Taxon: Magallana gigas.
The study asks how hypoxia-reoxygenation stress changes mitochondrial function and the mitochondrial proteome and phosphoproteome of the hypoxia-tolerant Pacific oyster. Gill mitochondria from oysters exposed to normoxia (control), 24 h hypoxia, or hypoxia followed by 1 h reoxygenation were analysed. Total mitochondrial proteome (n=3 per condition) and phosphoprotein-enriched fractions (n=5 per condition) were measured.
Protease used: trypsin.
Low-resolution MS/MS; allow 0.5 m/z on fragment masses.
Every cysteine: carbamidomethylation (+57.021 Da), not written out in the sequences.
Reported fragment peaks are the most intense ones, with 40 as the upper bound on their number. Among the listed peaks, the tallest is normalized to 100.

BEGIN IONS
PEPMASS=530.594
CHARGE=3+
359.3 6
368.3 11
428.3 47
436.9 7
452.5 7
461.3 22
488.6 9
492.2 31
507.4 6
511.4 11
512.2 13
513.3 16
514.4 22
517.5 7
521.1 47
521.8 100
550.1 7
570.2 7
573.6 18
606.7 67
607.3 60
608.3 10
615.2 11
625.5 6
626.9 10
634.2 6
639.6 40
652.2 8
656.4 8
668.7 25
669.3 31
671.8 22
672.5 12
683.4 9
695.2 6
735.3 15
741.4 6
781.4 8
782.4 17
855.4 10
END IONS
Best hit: VPEANSAWQGDFIR (prob. 90%)
Modified residues: none
Elemental formula: C71H104N20O22
Calculated mass: 1588.7634 Da
Share of listed intensity explained: 36%
Bonds covered: 4 of 13
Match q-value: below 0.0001
What each peak is:
* 368.3 = y6++
* 428.3 = b8++
* 461.3 = y7++
* 492.2 = b9++
* 521.1 = b10++
* 607.3 = y5
* 608.3 = y5 M+1
* 669.3 = b7
* 735.3 = y6
* 855.4 = b8